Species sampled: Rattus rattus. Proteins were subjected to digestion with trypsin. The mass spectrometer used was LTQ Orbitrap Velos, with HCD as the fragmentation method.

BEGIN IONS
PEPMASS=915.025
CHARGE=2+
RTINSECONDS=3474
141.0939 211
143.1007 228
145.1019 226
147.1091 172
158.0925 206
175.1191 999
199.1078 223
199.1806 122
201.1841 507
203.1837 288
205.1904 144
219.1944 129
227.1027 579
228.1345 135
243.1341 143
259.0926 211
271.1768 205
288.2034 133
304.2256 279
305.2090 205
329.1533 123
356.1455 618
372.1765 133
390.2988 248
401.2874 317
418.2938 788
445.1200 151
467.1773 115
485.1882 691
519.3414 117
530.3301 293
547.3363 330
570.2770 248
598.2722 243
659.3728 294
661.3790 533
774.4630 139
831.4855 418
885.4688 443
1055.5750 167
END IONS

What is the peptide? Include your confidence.
[iTRAQ8plex]-LENLGIPEEELLR [high]

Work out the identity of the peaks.
y(1) at 175.1191; y(2) at 288.2034; y(3) at 401.2874; y(4) at 530.3301; y(5) at 659.3728; y(7) at 885.4688; y(9) at 1055.5750; b(1) at 418.2938; b(2) at 547.3363; b(3) at 661.3790; b(4) at 774.4630; b(5) at 831.4855; y(1)-NH3 at 158.0925; y(2)-NH3 at 271.1768; a(1) at 390.2988; a(2) at 519.3414; int. PE-CO at 199.1078; int. PE at 227.1027; int. NL at 228.1345; int. EL at 243.1341; int. EE at 259.0926; int. PEE at 356.1455; int. EEL at 372.1765; int. PEEE at 485.1882; int. PEEEL at 598.2722; cleaved tag at 305.2090

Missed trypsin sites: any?
Missed cleavages: none.

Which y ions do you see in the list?
y1, y2, y3, y4, y5, y7 and y9.

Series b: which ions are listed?
b1, b2, b3, b4 and b5.